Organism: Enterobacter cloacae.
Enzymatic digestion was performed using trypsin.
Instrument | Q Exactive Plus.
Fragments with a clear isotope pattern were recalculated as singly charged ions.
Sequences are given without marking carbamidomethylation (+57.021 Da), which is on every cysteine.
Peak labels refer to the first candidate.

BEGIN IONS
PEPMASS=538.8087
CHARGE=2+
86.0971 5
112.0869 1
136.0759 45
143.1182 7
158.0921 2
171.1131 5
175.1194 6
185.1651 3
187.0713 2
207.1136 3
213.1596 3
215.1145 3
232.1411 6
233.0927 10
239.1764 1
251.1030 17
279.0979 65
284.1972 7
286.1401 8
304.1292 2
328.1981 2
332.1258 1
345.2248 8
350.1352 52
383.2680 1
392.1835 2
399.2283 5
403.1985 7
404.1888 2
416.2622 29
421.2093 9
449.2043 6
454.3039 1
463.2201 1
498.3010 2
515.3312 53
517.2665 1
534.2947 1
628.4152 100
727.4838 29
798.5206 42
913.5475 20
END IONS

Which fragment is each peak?
ion	m/z
y1	175.1194
y2	232.1411
y3	345.2248
y4	416.2622
y5	515.3312
y6	628.4152
y7	727.4838
y8	798.5206
y9	913.5475
b2	279.0979
b3	350.1352
b4	449.2043
y1-NH3	158.0921
y2-NH3	215.1145
y3-NH3	328.1981
y5-NH3	498.3010
b3-H2O	332.1258
a2	251.1030
a4	421.2093
AV-CO internal	143.1182
AV internal	171.1131
VL-CO internal	185.1651
DA internal	187.0713
VL internal	213.1596
AVL internal	284.1972
DAV internal	286.1401
AVLV internal	383.2680
imm(L/I)	86.0971
imm(R-NH3)	112.0869
imm(Y)	136.0759

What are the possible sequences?
#1 YDAVLVAIGR 0.99

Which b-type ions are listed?
b2, b3 and b4.

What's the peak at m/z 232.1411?
m/z 232.1411 is labelled y2, which refers to the last 2 residues (GR), charge 1+.

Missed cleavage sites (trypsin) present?
No, none.